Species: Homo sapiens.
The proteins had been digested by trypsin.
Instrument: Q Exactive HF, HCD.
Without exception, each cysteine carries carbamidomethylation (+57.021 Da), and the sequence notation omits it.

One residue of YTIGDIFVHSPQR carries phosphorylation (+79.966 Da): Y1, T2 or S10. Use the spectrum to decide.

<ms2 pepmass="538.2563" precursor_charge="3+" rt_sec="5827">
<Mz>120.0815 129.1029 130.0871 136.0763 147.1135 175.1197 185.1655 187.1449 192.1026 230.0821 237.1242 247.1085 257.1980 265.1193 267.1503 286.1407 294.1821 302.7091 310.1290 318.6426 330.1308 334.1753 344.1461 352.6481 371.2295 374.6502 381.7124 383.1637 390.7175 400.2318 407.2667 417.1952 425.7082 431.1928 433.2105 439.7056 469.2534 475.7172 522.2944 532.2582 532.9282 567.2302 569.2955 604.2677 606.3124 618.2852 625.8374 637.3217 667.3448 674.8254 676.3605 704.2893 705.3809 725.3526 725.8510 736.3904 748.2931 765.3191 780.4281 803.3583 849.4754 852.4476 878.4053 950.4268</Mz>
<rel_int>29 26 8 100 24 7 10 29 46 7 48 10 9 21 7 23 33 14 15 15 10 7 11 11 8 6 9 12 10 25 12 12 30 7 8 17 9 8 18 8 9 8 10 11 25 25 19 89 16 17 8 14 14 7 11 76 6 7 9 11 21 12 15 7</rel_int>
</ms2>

Localization to S10 is in line with b2 at 265.1193, y10^2 at 618.2852 and y11^2 at 674.8254; localization to T2 is not. Judged by b2 at 265.1193, y10^2 at 618.2852 and y11^2 at 674.8254, the fit is to S10 and not to Y1. The answer is S10, corresponding to YTIGDIFVHS[Phospho]PQR.

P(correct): 99%
Ions assigned:
136.08	imm Y
237.12	a2
120.08	imm F
618.29	y10^2
606.31	y5-H3PO4
400.23	y3
286.14	internal IGD
265.12	b2
625.84	y11-H3PO4^2
674.83	y11^2
704.29	y5
705.38	y6-H3PO4
852.45	y7-H3PO4
725.85	y12^2 13C
803.36	y6
352.65	y5^2
569.30	y10-H3PO4^2
247.11	b2-H2O
469.25	y4-H3PO4
532.26	y8^2
567.23	y4
433.21	internal GDIF
676.36	y12-H3PO4^2
475.72	y7^2
725.35	y12^2
950.43	y7
175.12	y1